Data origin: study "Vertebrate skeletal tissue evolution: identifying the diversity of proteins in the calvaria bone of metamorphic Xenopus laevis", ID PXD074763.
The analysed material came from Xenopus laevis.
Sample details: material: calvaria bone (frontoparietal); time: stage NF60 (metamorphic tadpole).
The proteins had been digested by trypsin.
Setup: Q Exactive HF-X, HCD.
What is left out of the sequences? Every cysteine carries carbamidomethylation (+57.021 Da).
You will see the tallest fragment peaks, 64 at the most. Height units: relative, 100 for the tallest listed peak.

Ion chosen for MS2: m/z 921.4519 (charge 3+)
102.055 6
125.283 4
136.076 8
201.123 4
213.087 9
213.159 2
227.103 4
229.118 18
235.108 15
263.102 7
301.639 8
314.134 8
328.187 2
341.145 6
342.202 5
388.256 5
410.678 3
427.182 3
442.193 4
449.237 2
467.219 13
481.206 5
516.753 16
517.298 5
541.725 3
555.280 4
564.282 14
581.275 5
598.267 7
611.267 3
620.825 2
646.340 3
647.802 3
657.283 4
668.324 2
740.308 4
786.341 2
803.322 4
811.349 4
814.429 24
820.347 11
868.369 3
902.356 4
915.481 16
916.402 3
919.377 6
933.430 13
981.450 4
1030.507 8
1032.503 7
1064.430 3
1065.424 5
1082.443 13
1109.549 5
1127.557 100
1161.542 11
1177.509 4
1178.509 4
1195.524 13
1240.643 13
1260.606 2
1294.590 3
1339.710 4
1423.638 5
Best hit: DFPENTSGAYIVEVLPDTPAEEAGLK, probability 99%
Formula: C123H188N28O44 | Theoretical neutral mass: 2761.3334 Da | Precursor error: +0.2 ppm | Explained intensity: 72% | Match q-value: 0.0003 | Observed mass: 2761.334 Da
Peak assignments: [(1127.557, "y11"), (814.429, "y8"), (229.118, "int VE"), (915.481, "y9"), (235.108, "a2"), (564.282, "y11++"), (1082.443, "b10"), (1240.643, "y12"), (1195.524, "b11"), (213.087, "int PD"), (314.134, "int PDT"), (1030.507, "y10"), (136.076, "imm(Y)"), (263.102, "b2"), (102.055, "imm(E)"), (919.377, "b9"), (341.145, "int PEN"), (388.256, "y4"), (342.202, "int IVE"), (1109.549, "y11-H2O"), (1423.638, "b13"), (1065.424, "b10-NH3"), (517.298, "y5"), (201.123, "int VE-CO"), (555.280, "y11-H2O++"), (442.193, "int PENT"), (1178.509, "b11-NH3"), (1339.710, "y13"), (1177.509, "b11-H2O"), (902.356, "b9-NH3"), (227.103, "int PE"), (646.340, "y6"), (1064.430, "b10-H2O"), (427.182, "int PAEE"), (611.267, "int PDTPAE"), (1294.590, "b12"), (449.237, "y9-H2O++"), (213.159, "int IV"), (328.187, "int VEV"), (620.825, "y12++")]